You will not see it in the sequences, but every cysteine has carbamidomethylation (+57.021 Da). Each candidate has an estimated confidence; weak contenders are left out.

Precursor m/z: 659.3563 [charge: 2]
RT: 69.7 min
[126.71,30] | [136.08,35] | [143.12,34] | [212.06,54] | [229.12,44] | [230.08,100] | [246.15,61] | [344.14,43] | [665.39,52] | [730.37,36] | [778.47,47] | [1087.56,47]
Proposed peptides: {"DNNPVIILEYK": "probable, 90%"}
Formula: C60H96N14O19 | Bond coverage: 3 of 10 | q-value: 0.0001 | Species: Streptococcus pneumoniae | Neutral mass: 1316.698 Da
Peak assignments: 665.39 -> y5, 778.47 -> y6, 230.08 -> b2, 212.06 -> b2-H2O, 136.08 -> Y immonium

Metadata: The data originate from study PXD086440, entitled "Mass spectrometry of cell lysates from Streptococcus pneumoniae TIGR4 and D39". Organisms in this study: Streptococcus pneumoniae TIGR4 and Streptococcus pneumoniae D39. Conditions of this sample: strain: TIGR4; genotype: wild type; material: cell lysate; extract: size-exclusion fractions 4-5, >10 kDa, SDS-PAGE band. Digestion enzyme: trypsin. MS/MS acquired on Q Exactive HF.